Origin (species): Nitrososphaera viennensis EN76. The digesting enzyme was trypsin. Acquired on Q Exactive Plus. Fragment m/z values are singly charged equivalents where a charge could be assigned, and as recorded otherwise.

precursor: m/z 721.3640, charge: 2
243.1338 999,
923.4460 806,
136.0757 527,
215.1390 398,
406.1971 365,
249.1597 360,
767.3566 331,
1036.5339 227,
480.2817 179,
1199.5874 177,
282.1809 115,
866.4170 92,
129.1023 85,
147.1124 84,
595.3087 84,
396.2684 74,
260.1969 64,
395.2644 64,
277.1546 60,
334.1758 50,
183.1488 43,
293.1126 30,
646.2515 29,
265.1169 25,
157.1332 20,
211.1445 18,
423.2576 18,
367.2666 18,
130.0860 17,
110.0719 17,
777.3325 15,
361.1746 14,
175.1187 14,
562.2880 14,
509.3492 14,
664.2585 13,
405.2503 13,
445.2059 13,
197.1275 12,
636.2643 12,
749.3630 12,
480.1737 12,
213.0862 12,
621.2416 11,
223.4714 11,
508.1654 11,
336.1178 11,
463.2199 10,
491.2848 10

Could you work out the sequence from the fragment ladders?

A precursor at m/z 721.3640 with charge 2+ means a neutral mass of 1440.713 Da.

y ladder (C-terminus first), start = water + proton (19.018):
y1 147.1124: +128.0946 = K
y2 260.1969: +113.0845 = L/I
y3 423.2576: +163.0607 = Y
y4 480.2817: +57.0241 = G
y5 595.3087: +115.0270 = D
y7 767.3566: +172.0479 = possibly D + G
y8 866.4170: +99.0604 = V
y9 923.4460: +57.0290 = G
y10 1036.5339: +113.0879 = L/I
y11 1199.5874: +163.0535 = Y
Step from the last y ion to MH+: 242.13 = possibly E + L/I, or K + N

b series, read from the N-terminus, starting from a proton (1.007):
b2 243.1338: +242.1265 = possibly E + L/I, or K + N
b3 406.1971: +163.0633 = Y

From these steps alone: {242.1265}YLGV{172.0479}DGYLK. L = Leu or Ile.

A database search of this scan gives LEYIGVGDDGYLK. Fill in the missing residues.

Gap 242.1265 -> LE (242.127)
Gap 172.0479 -> GD (172.048)
Total: 1440.714 Da calculated, 1440.713 Da from the precursor.

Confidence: 0.99
Fragment annotation: 129.10 -> y1-H2O, 130.09 -> y1-NH3, 136.08 -> imm(Y), 147.11 -> y1, 215.14 -> a2, 243.13 -> b2, 249.16 -> YI-CO internal, 260.20 -> y2, 265.12 -> EY-CO internal, 277.15 -> YI internal, 293.11 -> EY internal, 334.18 -> YIG internal, 336.12 -> DGY internal, 405.25 -> y3-H2O, 406.20 -> b3, 423.26 -> y3, 463.22 -> EYIG internal, 480.28 -> y4, 595.31 -> y5, 767.36 -> y7, 866.42 -> y8, 923.45 -> y9, 1036.53 -> y10, 1199.59 -> y11